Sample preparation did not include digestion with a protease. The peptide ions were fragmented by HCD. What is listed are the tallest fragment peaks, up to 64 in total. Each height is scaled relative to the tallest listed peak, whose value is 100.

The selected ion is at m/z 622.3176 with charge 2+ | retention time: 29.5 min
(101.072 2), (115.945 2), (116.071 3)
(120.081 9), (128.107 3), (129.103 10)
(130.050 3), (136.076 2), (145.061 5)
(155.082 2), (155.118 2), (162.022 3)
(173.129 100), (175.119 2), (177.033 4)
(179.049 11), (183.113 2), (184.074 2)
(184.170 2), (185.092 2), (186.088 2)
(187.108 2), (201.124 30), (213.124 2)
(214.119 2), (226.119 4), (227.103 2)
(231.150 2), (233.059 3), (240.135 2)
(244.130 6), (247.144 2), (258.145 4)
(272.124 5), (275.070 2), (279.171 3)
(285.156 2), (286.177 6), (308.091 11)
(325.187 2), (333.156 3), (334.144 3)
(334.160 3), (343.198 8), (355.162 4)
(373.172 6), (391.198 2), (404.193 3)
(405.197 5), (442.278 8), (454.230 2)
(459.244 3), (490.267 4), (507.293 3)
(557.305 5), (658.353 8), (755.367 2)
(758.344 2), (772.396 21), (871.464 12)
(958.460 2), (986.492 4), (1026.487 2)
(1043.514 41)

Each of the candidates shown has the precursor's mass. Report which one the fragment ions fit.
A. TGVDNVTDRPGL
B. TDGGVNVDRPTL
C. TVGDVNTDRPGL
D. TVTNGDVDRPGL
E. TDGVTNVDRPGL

The answer is C.

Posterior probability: 0.99
Ions assigned: 286.177: y3; 442.278: y4; 557.305: y5; 658.353: y6; 772.396: y7; 871.464: y8; 986.492: y9; 1043.514: y10; 201.124: b2; 258.145: b3; 373.172: b4; 958.460: b9; 755.367: y7-17; 1026.487: y10-17; 183.113: b2-18; 240.135: b3-18; 355.162: b4-18; 454.230: b5-18; 173.129: a2; 155.082: internal PG; 214.119: internal VN; 272.124: internal VGD